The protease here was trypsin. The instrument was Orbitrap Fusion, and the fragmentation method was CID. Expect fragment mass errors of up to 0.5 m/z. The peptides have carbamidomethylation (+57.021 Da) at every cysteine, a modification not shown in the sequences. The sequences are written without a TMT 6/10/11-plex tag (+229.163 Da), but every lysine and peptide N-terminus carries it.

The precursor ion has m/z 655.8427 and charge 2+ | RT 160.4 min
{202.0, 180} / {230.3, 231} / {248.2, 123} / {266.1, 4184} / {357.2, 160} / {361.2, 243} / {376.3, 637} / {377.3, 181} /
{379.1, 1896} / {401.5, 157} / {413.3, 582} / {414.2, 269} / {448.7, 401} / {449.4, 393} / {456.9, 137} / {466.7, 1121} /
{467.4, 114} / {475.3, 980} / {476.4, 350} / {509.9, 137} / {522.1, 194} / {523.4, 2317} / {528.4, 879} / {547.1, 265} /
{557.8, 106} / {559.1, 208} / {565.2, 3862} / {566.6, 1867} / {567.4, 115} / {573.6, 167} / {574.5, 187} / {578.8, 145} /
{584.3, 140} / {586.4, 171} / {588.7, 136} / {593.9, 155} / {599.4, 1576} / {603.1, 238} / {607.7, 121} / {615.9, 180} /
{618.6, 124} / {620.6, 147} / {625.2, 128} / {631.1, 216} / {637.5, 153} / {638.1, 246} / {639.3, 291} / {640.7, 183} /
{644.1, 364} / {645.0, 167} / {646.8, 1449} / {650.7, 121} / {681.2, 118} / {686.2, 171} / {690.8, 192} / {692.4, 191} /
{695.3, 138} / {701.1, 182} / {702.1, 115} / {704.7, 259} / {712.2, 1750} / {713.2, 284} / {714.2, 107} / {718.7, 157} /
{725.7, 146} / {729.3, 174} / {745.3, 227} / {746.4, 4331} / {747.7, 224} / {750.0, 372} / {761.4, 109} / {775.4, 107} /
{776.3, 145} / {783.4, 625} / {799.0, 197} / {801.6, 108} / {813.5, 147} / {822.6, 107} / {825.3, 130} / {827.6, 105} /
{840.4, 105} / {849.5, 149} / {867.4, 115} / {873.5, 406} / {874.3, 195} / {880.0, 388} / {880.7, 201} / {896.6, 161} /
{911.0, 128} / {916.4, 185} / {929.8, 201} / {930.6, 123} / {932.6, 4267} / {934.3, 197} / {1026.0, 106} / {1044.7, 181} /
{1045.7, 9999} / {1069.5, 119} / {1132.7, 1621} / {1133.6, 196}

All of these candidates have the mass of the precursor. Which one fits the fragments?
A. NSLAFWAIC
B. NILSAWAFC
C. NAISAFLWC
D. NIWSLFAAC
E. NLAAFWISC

Option: E; peptide: NLAAFWISC.

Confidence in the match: 99%
Assignments: 266.1 y2; 361.2 y3-H2O; 379.1 y3; 528.4 b3; 565.2 y4; 599.4 b4; 646.8 precursor-H2O 2+; 712.2 y5; 713.2 y5 M+1; 746.4 b5; 783.4 y6; 932.6 b6; 1045.7 b7; 1132.7 b8; 1133.6 b8 M+1